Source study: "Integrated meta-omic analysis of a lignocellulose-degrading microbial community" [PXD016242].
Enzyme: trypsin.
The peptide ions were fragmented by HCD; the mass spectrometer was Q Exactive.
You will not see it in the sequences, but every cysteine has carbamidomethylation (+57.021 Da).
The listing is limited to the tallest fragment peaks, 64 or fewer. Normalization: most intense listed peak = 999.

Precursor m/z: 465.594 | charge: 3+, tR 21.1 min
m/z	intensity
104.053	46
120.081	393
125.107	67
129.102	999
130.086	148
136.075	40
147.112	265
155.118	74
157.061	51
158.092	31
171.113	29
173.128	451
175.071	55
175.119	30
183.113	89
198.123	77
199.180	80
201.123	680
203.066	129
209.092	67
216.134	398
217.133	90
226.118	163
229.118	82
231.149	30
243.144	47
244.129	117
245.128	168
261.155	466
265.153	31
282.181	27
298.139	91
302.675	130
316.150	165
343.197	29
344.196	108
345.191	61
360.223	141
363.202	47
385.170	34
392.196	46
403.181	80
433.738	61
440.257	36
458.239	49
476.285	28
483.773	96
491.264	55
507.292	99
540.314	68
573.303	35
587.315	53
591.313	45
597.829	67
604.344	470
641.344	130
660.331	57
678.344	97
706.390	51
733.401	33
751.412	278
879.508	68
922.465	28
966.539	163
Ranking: {"LSDISKFPFVNK": "99%"}
Modified residues: none
Molecular formula: C66H103N15O18
Matched intensity: 86%
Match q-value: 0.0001
From protein: Phenylacetate--CoA ligase (Cthe_2792, A3DJ62)
Taxon: Acetivibrio thermocellus
Observed mass: 1393.760 Da
Order not shown by the fragments: none
Peaks accounted for: 147.112 y1, 261.155 y2, 360.223 y3, 507.292 y4, 604.344 y5, 302.675 y5^2+, 751.412 y6, 879.508 y7, 440.257 y7^2+, 966.539 y8, 483.773 y8^2+, 540.314 y9^2+, 597.829 y10^2+, 641.344 y11^2+, 201.123 b2, 316.150 b3, 129.102 y1-H2O, 130.086 y1-NH3, 243.144 y2-H2O, 244.129 y2-NH3, 343.197 y3-NH3, 587.315 y5-NH3, 183.113 b2-H2O, 298.139 b3-H2O, 173.128 a2, 175.071 internal-SD-CO, 198.123 internal-SK-H2O, 203.066 internal-SD, 216.134 internal-SK, 217.133 internal-FP-CO, 229.118 internal-DI, 245.128 internal-FP, 344.196 internal-PFV, 345.191 internal-SKF-H2O, 363.202 internal-SKF, 392.196 internal-FPF, 403.181 internal-SDIS, 458.239 internal-PFVN, 476.285 internal-ISKF, 491.264 internal-FPFV, 120.081 imm. F